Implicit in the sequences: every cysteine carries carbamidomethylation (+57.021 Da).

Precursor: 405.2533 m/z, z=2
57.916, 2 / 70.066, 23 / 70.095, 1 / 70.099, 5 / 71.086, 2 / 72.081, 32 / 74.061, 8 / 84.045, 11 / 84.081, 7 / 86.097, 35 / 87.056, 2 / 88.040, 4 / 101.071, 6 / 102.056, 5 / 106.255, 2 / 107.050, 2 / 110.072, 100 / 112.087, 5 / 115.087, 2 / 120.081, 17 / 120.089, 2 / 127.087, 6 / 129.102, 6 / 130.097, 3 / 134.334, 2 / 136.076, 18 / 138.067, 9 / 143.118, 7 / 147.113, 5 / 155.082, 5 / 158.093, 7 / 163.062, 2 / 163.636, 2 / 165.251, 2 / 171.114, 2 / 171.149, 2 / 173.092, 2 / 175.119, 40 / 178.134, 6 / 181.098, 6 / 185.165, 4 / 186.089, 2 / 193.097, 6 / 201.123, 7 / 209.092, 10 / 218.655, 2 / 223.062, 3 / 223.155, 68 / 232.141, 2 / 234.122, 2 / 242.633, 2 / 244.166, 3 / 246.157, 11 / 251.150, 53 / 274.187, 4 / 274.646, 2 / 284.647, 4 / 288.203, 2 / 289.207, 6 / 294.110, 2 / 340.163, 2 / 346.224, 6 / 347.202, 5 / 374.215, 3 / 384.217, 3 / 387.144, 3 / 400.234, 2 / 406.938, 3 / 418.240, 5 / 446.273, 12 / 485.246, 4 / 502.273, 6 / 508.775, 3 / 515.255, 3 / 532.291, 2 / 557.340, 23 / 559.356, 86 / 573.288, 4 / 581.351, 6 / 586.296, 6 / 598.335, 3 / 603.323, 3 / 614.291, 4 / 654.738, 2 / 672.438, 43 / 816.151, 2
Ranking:
1. HLIATVR (prob. 0.95)
Modifications: none
Formula: C36H64N12O9
Precursor mass error: +0.2 ppm
Bonds covered: 5 of 6
Stretches of unproven order: A4-T5
Fragment assignments:
mz,ion
72.081,imm. V
74.061,imm. T
86.097,imm. L/I
110.072,imm. H
112.087,imm. R-NH3
155.082,int AT-H2O
158.093,y1-NH3
173.092,int AT
175.119,y1
201.123,int TV
223.155,a2
251.150,b2
274.187,y2
346.224,b3-H2O
446.273,y4
559.356,y5
672.438,y6

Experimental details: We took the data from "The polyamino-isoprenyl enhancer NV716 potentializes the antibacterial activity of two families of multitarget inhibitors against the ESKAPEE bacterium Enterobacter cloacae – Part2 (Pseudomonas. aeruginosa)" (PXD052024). Organism: Pseudomonas aeruginosa BWHPSA046. Experimental condition: strain: PAO1; material: total cell lysate; extract: streptavidin enrichment of desthiobiotin-clicked proteins. Protease for the digest: trypsin. Instrument = Q Exactive Plus. Fragment peaks have been charge-reduced to 1+ wherever their charge could be determined.